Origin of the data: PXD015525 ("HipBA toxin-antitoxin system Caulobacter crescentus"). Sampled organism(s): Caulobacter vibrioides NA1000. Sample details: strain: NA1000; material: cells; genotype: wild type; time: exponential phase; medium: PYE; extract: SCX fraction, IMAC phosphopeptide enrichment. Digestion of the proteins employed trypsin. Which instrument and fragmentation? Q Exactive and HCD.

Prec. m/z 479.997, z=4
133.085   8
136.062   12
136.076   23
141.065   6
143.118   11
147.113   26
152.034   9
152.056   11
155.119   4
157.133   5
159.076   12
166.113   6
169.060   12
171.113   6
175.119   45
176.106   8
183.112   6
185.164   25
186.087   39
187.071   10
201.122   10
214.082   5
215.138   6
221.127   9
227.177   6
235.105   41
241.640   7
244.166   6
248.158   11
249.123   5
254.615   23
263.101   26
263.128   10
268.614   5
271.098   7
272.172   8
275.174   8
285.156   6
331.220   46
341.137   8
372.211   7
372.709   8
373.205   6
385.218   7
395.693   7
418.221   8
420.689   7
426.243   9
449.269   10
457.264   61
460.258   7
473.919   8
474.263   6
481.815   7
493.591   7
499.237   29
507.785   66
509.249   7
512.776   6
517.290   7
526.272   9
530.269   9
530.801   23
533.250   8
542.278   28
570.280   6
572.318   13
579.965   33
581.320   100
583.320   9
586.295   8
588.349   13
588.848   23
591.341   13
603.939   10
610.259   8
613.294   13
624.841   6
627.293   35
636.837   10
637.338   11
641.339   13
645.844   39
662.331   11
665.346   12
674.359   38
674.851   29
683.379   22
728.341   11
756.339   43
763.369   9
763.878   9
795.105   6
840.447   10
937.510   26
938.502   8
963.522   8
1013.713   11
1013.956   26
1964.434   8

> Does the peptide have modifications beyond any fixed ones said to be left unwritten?
Nope.

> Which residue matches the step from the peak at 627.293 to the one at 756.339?
The gap is 129.046, which matches glutamate (E), residue mass 129.043.

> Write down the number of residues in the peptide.
18 residues long.

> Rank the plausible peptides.
GRNGNAGEFTGLLSPDRR
Conf.: 0.99

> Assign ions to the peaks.
166.11: y2++, 175.12: y1, 331.22: y2, 372.21: y6++, 457.26: y8++, 499.24: b5, 507.79: y9++, 526.27: y4-NH3, 542.28: a6, 570.28: b6, 572.32: y10-H2O++, 581.32: y10++, 627.29: b7, 636.84: y11-H2O++, 637.34: y11-NH3++, 645.84: y11++, 665.35: y12-H2O++, 674.36: y12++, 728.34: a8, 756.34: b8

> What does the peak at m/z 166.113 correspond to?
m/z 166.113 corresponds to y2++, i.e. the last 2 residues (RR), charge 2+.

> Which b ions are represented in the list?
b5, b6, b7 and b8.

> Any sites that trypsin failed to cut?
The number of missed sites is 2: after R2 and R17.